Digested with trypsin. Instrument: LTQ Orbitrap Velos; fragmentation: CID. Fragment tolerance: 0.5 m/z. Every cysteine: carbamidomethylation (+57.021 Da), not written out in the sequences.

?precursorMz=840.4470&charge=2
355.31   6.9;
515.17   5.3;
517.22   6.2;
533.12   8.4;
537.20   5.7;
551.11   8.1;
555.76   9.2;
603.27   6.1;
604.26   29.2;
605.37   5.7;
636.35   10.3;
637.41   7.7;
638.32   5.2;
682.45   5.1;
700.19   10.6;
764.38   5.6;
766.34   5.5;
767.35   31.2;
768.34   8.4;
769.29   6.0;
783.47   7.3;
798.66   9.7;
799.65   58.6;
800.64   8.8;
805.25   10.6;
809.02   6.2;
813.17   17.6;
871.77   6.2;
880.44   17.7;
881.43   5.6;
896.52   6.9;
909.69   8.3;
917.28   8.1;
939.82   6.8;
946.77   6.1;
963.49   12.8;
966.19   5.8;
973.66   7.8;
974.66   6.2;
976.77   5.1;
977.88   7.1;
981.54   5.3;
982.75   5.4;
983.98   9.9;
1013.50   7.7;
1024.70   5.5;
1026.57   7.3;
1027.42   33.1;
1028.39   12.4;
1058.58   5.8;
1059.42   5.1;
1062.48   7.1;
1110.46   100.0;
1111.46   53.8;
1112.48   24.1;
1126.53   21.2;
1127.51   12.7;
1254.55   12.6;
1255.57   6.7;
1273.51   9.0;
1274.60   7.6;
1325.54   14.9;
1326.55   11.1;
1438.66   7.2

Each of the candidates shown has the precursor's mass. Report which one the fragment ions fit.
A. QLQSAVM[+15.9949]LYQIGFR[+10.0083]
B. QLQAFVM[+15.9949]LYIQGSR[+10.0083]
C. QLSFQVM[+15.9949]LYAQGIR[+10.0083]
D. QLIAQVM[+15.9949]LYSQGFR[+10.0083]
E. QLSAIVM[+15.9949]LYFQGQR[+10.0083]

Answer: D
Matched b and y ions by option: 1 for A, 2 for B, 8 for C, 11 for D and 1 for E.

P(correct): 0.99
What each peak is:
517.22	y4+
604.26	y5+
767.35	y6+
880.44	y7+
1027.42	y8+
1126.53	y9+
1254.55	y10+
1325.54	y11+
1438.66	y12+
355.31	b3+
537.20	b5-NH3+
636.35	b6-NH3+
783.47	b7-NH3+
896.52	b8-NH3+
1058.58	b9-H2O+
605.37	y5+ 13C
768.34	y6+ 13C
881.43	y7+ 13C
1028.39	y8+ 13C
1127.51	y9+ 13C
1255.57	y10+ 13C
1326.55	y11+ 13C